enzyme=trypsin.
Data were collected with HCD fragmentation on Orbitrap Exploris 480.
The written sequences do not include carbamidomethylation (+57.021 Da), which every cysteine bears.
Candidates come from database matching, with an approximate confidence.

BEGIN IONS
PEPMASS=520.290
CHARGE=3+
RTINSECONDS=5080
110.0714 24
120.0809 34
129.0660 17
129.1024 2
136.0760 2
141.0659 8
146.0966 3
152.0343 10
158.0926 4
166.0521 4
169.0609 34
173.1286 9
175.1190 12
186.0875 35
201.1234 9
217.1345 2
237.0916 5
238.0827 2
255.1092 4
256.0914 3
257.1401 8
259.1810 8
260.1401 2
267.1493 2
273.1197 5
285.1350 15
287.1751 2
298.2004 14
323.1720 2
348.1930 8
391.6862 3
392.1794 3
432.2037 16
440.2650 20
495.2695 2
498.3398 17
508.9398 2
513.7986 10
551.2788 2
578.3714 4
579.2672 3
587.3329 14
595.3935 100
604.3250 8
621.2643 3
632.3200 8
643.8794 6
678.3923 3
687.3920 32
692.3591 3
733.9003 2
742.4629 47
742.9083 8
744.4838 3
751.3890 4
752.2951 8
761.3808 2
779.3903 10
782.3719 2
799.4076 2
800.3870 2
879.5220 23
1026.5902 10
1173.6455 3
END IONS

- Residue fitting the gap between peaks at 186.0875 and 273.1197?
  Gap of 87.0322 observed, consistent with residue mass 87.0320 for serine (S).

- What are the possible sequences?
  GQSLFFHFPPLLR (confidence 0.99)

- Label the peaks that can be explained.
  y1 (175.12) | y4 (498.34) | y5 (595.39) | y5 2+ (298.20) | y6 (742.46) | y7 (879.52) | y7 2+ (440.27) | y8 (1026.59) | y8 2+ (513.80) | y9 2+ (587.33) | y10 2+ (643.88) | y11 2+ (687.39) | b2 (186.09) | b3 (273.12) | y5-NH3 (578.37) | y11-H2O 2+ (678.39) | y12-NH3 2+ (742.91) | b2-NH3 (169.06) | b3-H2O (255.11) | b3-NH3 (256.09) | a2 (158.09) | internal-SL-CO (173.13) | internal-SL (201.12) | internal-FH-CO (257.14) | internal-FH (285.14) | internal-SLF (348.19) | internal-FFH (432.20) | Imm-H (110.07) | Imm-F (120.08)

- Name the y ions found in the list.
  y1, y4, y5, y6, y7, y8, y9, y10 and y11.

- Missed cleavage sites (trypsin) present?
  There are none.

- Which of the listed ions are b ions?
  b2 and b3.

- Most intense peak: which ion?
  For m/z 595.3935, the assignment is y5: the last 5 residues (PPLLR), charge 1+.